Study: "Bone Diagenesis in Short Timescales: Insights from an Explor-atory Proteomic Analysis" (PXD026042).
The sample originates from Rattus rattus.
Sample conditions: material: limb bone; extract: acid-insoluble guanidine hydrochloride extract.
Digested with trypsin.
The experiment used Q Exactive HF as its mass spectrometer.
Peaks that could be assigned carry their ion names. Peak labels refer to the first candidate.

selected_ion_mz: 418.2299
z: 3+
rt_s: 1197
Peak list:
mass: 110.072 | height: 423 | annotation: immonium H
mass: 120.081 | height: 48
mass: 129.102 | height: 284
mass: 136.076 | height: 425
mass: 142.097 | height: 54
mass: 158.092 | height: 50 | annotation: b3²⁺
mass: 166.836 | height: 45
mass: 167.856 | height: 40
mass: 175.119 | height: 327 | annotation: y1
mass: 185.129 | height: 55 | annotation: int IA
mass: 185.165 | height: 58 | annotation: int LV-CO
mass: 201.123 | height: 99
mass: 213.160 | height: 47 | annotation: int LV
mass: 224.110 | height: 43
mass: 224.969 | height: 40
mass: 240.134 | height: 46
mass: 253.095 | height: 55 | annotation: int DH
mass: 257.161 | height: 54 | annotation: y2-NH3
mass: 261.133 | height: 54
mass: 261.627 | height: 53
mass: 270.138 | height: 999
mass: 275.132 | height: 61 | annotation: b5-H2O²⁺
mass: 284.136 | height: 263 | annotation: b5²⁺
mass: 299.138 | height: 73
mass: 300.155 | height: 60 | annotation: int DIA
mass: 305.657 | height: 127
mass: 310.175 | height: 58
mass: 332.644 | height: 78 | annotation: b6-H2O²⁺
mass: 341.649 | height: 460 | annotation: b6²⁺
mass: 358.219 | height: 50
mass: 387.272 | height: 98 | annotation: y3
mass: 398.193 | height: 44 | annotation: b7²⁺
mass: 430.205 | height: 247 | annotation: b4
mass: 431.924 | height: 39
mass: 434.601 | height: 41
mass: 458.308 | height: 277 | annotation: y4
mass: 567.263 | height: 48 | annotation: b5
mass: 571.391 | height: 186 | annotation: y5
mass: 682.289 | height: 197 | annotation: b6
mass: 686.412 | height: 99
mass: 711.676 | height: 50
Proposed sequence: GRTDHDIALVR (0.99)
Mods: none
Molecular formula: C52H89N19O17
Monoisotopic mass: 1251.6684 Da
Precursor mass error: -0.4 ppm
Bonds covered: 7 of 10
Precursor neutral mass: 1251.668 Da